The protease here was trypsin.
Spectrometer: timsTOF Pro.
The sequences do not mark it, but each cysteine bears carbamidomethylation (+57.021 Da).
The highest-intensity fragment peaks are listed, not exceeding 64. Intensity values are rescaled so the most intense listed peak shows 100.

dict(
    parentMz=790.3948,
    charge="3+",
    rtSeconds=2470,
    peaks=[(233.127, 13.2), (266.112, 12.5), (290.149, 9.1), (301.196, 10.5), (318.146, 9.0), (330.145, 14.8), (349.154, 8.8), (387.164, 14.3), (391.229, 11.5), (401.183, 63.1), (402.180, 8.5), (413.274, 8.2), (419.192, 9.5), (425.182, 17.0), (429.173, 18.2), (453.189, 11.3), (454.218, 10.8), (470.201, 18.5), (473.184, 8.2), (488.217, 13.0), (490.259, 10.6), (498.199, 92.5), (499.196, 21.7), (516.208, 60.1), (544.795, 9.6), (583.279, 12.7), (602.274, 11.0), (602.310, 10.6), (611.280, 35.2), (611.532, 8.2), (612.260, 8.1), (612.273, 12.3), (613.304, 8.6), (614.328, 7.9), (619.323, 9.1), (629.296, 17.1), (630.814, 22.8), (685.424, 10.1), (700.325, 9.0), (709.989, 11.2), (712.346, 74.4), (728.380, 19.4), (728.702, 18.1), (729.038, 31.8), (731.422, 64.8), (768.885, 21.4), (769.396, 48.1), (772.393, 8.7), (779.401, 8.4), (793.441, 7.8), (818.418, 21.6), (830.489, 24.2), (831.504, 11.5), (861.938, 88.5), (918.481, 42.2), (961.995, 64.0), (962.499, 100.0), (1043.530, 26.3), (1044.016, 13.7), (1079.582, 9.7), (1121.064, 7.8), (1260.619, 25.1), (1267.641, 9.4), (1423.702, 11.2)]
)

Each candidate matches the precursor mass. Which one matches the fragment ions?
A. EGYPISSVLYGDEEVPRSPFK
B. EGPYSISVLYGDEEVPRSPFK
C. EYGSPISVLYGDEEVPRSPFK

Choice B, EGPYSISVLYGDEEVPRSPFK. Count the b and y ions that match: 13 for A, 15 for B and 13 for C.

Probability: 0.99
Fragment annotation:
- 266.112: b3-H2O
- 318.146: internal GPY
- 391.229: y3
- 413.274: internal ISVL
- 429.173: b4-H2O
- 473.184: internal DEEV
- 516.208: b5-H2O
- 544.795: y9 2+
- 602.310: y10 2+
- 629.296: b6-H2O
- 630.814: y11 2+
- 712.346: y12 2+
- 731.422: y6
- 768.885: y13 2+
- 818.418: y14 2+
- 830.489: y7
- 861.938: y15 2+
- 918.481: y16 2+
- 961.995: y17 2+
- 962.499: y17 2+ isotope
- 1043.530: y18 2+
- 1260.619: y11
- 1423.702: y12